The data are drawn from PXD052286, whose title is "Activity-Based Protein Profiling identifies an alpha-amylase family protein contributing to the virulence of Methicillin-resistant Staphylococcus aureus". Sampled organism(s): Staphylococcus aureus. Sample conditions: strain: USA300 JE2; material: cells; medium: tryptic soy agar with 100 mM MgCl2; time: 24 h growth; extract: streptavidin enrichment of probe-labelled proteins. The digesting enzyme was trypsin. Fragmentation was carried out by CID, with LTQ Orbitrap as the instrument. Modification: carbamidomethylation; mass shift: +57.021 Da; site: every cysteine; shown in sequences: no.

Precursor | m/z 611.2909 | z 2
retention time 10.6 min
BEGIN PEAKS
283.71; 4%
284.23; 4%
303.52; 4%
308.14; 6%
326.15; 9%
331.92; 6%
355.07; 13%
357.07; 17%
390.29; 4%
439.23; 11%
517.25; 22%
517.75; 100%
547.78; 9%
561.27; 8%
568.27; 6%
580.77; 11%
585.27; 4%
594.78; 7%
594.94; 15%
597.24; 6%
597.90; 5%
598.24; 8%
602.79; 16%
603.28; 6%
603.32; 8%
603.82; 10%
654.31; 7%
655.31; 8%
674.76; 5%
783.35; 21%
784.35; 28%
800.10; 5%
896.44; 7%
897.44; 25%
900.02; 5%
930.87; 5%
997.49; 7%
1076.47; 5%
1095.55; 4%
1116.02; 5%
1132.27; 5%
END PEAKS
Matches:
  TSHIEYQTDK - highly likely
Modifications: none; Precursor error: -0.1 ppm; Backbone bonds with an ion: 4 of 9; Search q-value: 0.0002; From protein: Elongation factor Tu (tuf, P64028); Peptide ends: one end was not made by the enzyme; Residues whose order the peaks leave open: T1-S2, Y6-K10
Explained peaks: 654.31: y5, 783.35: y6, 896.44: y7, 517.25: y8(2+), 326.15: b3, 439.23: b4, 568.27: b5, 308.14: b3-18